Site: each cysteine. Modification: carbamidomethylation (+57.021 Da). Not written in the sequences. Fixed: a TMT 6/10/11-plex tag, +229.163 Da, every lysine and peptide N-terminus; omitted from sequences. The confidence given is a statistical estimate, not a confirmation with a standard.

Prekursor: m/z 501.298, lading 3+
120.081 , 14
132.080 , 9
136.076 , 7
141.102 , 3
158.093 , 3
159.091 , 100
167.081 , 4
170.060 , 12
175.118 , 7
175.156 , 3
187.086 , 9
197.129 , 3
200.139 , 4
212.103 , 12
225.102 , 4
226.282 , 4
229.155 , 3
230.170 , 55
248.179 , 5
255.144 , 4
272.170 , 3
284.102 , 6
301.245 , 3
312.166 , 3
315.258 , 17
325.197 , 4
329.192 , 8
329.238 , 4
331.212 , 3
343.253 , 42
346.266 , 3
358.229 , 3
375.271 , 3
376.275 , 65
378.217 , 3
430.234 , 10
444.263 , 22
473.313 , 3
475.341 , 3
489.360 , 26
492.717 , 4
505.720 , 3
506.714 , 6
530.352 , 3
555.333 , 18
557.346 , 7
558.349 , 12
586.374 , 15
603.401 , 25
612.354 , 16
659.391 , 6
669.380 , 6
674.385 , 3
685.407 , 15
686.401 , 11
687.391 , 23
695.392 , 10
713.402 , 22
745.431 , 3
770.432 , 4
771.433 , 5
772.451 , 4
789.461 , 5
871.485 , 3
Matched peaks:
376.275 → y1 +K
489.360 → y2 +L
603.401 → y3 +N
343.253 → b1 +L
555.333 → b3 +PD
612.354 → b4 +G
713.402 → b5 +T
586.374 → y3-17
772.451 → y4-17
695.392 → b5-18
315.258 → a1
685.407 → a5
159.091 → immonium W
230.170 → tag ion
Ranked matches: {"LPDGTWNLK": 0.99}
Modified residues: only the fixed ones
Elemental formula: C64[13C]8H114N14[15N]2O18
Theoretical neutral mass: 1500.8706 Da
Share of listed intensity explained: 59%
Source protein: Dual specificity tyrosine-phosphorylation-regulated kinase 1A (DYRK1A, Q13627)
Protein positions: 398-406
Protein's organism: Homo sapiens
Precursor neutral mass: 1500.872 Da
Stretches of unproven order: P2-D3

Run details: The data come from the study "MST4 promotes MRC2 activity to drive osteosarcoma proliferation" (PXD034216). Organism: Homo sapiens. Experimental condition: strain: SaOS-2; material: osteosarcoma cells; tmt mix: MST4 overexpression and empty vector control, three replicates each. Enzyme: trypsin. Acquisition details: instrument Orbitrap Fusion, fragmentation HCD.